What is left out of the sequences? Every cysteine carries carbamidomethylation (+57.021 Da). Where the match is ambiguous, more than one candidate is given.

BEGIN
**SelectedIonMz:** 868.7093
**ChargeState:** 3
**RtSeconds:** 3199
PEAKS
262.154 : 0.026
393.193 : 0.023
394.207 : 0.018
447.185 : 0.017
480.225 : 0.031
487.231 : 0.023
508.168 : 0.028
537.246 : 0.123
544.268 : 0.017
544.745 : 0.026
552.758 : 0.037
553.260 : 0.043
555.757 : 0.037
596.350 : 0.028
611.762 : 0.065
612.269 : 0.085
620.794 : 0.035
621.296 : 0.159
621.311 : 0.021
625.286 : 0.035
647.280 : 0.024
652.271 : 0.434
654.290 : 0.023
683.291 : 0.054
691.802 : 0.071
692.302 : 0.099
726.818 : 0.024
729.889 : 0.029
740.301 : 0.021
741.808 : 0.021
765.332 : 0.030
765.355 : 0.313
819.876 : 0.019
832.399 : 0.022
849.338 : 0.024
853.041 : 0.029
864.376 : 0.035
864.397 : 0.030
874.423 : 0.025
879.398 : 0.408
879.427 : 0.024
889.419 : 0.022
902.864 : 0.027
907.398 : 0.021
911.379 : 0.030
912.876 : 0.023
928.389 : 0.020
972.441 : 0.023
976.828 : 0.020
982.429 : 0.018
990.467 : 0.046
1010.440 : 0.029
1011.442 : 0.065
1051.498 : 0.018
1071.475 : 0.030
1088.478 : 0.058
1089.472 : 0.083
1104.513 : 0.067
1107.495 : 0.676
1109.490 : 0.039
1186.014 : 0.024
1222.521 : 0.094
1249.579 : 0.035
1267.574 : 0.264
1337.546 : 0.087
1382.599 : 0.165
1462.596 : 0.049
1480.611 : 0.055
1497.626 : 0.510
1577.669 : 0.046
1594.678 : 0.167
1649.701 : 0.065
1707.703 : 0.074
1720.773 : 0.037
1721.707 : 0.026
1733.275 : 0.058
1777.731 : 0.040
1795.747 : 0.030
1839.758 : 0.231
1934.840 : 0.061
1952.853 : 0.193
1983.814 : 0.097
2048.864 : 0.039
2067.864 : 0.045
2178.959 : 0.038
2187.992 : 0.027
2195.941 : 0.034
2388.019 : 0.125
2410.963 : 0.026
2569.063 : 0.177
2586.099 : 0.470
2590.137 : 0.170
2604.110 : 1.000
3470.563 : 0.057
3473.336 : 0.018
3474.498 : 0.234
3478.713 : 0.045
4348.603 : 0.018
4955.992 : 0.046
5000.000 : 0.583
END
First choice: SETFRPNGTNYDDPM(ox)NPDSSTSR (80%); SETFRPNGTNYDDPMNP(ox)DSSTSR (15%)
What each peak is (top candidate):
2604.11: p
1107.50: y10
1497.63: b13
1267.57: b11
1952.85: b17
1594.68: b14
1382.60: b12
621.30: b5
2388.02: y21
692.30: b12²⁺+i
1983.81: y18
1222.52: y11
1337.55: y12
612.27: y11²⁺+i
1089.47: y10-H2O
691.80: b12²⁺
1104.51: b10
611.76: y11²⁺
1934.84: b17-H2O
1480.61: b13-NH3
683.29: b12-NH3²⁺
1577.67: b14-NH3
990.47: b9
2067.86: b18
553.26: b10²⁺+i
552.76: b10²⁺
1249.58: b11-H2O
625.29: b11-H2O²⁺
1010.44: y9
508.17: internal-NYDD
262.15: y2
849.34: y15-H2O²⁺
647.28: internal-PNGTNY
1186.01: y21-NH3²⁺
972.44: b9-H2O
487.23: b9-NH3²⁺
832.40: b7
889.42: b8
740.30: b13-H2O²⁺
741.81: y13-H2O²⁺
928.39: b16²⁺
447.19: b4-H2O

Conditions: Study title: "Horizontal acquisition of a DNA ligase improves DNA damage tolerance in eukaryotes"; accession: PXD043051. The biological material was derived from Adineta vaga. Sample conditions: material: whole animal soluble protein extract. The enzyme used for digestion was trypsin. Acquisition instrument: timsTOF Pro.